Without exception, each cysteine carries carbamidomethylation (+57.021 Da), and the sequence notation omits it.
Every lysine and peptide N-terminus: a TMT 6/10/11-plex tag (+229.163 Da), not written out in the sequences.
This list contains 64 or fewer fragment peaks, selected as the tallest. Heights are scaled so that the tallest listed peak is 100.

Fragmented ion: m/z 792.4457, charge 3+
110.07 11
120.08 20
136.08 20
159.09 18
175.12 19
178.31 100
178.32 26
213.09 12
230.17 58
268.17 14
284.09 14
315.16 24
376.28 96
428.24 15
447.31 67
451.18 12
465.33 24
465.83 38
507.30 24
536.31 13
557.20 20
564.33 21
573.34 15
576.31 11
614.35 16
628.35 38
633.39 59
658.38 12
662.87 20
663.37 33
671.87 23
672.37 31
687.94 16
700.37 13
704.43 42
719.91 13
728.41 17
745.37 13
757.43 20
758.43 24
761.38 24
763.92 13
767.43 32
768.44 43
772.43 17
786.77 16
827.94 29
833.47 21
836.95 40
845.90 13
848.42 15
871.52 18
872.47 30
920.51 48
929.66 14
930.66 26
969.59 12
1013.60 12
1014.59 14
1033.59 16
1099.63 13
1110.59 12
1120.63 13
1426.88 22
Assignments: y1 (376.28); y2 (447.31); y3 (633.39); intact tag (230.17); y6 (920.51); y4 (704.43); b10^2 (628.35); b11^2+i (672.37); b14-17^2 (827.94); b8^2 (507.30); b11^2 (671.87); y5 (833.47); b9^2 (564.33); b11-18^2 (662.87); imm W (159.09); b12^2 (728.41); precursor-17^3 (786.77); y7 (1033.59); b8+i (1014.59); y8 (1120.63); b8 (1013.60)
Peptide matches:
  RVSAGLAENQSLSEAWAK [0.99]
Modified residues: only the fixed ones
Precursor mass error: +6.0 ppm
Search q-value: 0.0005
Precursor neutral mass: 2374.315 Da
Stretches of unproven order: R1-E8

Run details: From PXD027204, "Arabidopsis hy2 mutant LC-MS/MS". Sampled organism(s): Arabidopsis thaliana. Sample conditions: strain: Col-4; material: seedlings; genotype: wild type; medium: half-strength Murashige and Skoog, 1% sucrose, agar; fraction: 5. Digestion was done with trypsin. Fragmentation by HCD; spectra measured on Orbitrap Fusion Lumos.